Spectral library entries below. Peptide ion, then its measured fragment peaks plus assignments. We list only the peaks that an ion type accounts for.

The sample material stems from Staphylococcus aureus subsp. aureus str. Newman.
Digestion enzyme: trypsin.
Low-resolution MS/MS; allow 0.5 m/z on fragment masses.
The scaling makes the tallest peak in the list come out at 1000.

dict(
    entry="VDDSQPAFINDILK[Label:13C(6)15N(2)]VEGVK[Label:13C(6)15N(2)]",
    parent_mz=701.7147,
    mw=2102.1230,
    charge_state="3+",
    mz_values=[527.41, 528.39, 545.30, 546.32, 622.64, 780.21, 844.29, 887.59, 945.32, 1002.81],
    intensity_values=[24, 11, 62, 16, 34, 1000, 57, 64, 296, 125],
    annotation=["b5-H2O", "b5-H2O isotope", "b5", "b5 isotope", "y11(2+)", "y14(2+)", "y15(2+)", "y16(2+)", "y17(2+)", "y18(2+)"]
)
Est. probability: 99%

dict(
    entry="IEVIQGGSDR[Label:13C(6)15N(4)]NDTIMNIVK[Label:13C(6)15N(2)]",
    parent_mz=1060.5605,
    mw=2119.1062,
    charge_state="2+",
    mz_values=[481.38, 612.47, 698.50, 755.11, 769.44, 826.54, 877.45, 933.96, 939.76, 1004.20, 1038.65, 1051.95, 1179.67, 1221.75, 1222.75, 1294.77, 1295.79, 1395.71, 1396.88, 1508.92, 1509.77, 1537.80, 1639.85, 1640.88, 1753.91, 1755.02],
    intensity_values=[201, 226, 369, 595, 216, 661, 374, 554, 1000, 361, 235, 198, 200, 554, 195, 884, 671, 254, 209, 578, 274, 614, 270, 320, 226, 198],
    annotation=["y4", "y5", "b13(2+)", "b14(2+)", "y14(2+)", "y7", "b16(2+)", "b17(2+)", "y17(2+)", "y18(2+)", "y9-NH3", "parent-H2O(2+)", "b11", "y10", "y10 isotope", "b12", "b12 isotope", "b13", "b13 isotope", "b14", "b14 isotope", "y14", "b15", "b15 isotope", "b16", "b16 isotope"]
)
Est. probability: 99%

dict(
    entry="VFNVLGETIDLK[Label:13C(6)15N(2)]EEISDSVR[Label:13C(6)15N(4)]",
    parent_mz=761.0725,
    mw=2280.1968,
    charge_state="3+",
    mz_values=[284.31, 361.14, 371.22, 460.31, 573.36, 597.31, 613.35, 686.45, 742.43, 815.39, 826.51, 854.94, 911.57, 960.93, 1018.12, 1091.74, 1201.73],
    intensity_values=[16, 76, 23, 67, 140, 61, 40, 70, 155, 50, 98, 1000, 721, 101, 490, 52, 22],
    annotation=["y2", "b3", "y3", "b4", "y5 or b5", "y10(2+)", "b6-NH3", "y6", "b7-NH3", "y7", "y14(2+)", "y15(2+) or b15(2+)", "y16(2+)", "y17(2+)", "y18(2+)", "y19(2+)", "b11"]
)
Est. probability: 99%